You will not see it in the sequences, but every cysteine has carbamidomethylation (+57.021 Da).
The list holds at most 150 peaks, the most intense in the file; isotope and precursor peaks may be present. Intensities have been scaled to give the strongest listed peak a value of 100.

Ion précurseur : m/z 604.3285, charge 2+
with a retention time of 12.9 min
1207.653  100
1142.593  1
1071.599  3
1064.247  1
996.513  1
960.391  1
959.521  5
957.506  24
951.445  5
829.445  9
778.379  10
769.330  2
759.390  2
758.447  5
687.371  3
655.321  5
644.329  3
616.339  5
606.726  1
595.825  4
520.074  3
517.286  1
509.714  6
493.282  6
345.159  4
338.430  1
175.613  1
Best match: HLQAAAADLAAR
Assignment confidence: very likely, 90%
PTMs: none | Monoisotopic mass: 1206.6469 Da | Error: -3.7 ppm | Explained intensity: 72% | Cleavages seen: 5 of 11 | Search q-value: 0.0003 | Neutral mass: 1206.642 Da | Order taken from the database: H1-L2, A7-D8, L9-R12
Fragment assignments: 616.339 = y6 | 687.371 = y7 | 778.379 = b8 | 829.445 = y9 | 957.506 = y10 | 1207.653 = parent

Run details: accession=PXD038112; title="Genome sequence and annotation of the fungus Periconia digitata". Derived from Periconia digitata. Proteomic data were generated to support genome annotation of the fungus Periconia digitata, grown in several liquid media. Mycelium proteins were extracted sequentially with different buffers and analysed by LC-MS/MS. Sample conditions: strain: Y3 (CNCM I-4278); material: mycelium. The peptides come from proteins digested with trypsin. Measurements were performed with timsTOF Pro as the instrument.